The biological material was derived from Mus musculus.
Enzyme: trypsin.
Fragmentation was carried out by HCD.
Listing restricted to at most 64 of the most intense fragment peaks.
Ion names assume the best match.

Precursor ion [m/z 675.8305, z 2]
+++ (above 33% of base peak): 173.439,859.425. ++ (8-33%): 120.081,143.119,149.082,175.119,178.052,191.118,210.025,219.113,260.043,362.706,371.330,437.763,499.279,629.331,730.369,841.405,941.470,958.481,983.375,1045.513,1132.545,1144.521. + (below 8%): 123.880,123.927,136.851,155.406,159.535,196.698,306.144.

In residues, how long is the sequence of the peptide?
The peptide has 12 residues.

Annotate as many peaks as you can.
175.119 = y1, 629.331 = y5, 730.369 = y6, 958.481 = y8, 1045.513 = y9, 1132.545 = y10, 219.113 = b2, 306.144 = b3, 841.405 = y7-H2O, 191.118 = a2, 120.081 = immonium F

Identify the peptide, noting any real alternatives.
FASSVETPIEN(deam)R
Assignment confidence: 90%
Lower-ranked matches: none found

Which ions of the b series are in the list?
b2 and b3.